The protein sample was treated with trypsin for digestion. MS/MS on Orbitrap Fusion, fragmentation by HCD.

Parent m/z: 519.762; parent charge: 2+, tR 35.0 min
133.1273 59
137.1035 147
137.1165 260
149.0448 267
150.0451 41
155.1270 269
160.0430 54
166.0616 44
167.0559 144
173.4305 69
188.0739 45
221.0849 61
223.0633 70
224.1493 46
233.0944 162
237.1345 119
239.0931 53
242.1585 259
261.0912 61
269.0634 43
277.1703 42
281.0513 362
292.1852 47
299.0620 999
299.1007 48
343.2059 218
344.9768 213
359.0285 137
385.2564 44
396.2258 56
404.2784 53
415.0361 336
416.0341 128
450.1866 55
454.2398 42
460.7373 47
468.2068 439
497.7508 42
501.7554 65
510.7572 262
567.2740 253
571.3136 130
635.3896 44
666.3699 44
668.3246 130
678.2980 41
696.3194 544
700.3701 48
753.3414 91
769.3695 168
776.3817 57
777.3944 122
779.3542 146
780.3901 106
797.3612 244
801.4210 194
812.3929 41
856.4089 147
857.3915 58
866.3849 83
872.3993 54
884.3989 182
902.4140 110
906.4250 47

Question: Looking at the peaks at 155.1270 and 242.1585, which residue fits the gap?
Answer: The step is 87.0315; serine (S) has residue mass 87.0320 and matches it.

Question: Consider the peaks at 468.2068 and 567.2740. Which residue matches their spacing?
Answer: Here the gap is 99.0672, a match for valine (V) with its residue mass of 99.0684.

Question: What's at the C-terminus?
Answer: Lysine (K).

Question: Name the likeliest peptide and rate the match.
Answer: R(+10)GEDVETSK(+8)
Match probability: 0.99

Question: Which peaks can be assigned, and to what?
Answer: [(696.3194, "b6"), (468.2068, "b4"), (155.1270, "y1"), (510.7572, "precursor-H2O^2"), (137.1165, "y1-H2O"), (242.1585, "y2"), (567.2740, "b5"), (797.3612, "b7"), (343.2059, "y3"), (884.3989, "b8"), (769.3695, "a7"), (779.3542, "b7-H2O"), (571.3136, "y5"), (668.3246, "y6-H2O"), (866.3849, "b8-H2O"), (872.3993, "y8"), (224.1493, "y2-H2O"), (454.2398, "y4-H2O"), (678.2980, "b6-H2O")]